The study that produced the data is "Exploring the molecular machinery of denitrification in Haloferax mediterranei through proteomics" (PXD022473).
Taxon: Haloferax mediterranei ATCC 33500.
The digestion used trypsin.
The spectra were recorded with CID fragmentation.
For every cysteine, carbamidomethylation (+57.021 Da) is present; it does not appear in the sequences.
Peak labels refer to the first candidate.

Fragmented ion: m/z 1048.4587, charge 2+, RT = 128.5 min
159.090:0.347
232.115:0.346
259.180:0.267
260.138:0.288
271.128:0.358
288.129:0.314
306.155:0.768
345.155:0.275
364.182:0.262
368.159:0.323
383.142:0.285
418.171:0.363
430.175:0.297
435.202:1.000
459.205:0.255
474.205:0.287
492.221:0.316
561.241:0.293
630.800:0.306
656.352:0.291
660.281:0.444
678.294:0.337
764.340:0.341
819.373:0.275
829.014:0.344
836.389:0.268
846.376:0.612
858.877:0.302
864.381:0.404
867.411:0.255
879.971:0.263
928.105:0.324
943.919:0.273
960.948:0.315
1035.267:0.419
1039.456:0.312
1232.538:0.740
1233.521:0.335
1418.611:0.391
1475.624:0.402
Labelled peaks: 159.090 -> W immonium, 306.155 -> a2, 345.155 -> int(TWG), 368.159 -> y2, 435.202 -> b3, 492.221 -> int(FTWG), 660.281 -> b5-H2O, 678.294 -> b5, 836.389 -> a6, 846.376 -> b6-H2O, 864.381 -> b6, 1039.456 -> precursor-H2O++, 1232.538 -> y9, 1418.611 -> y10, 1475.624 -> y11
Top hit: WFTWGWPEDWHVTWY (80%)
Neutral mass: 2094.903 Da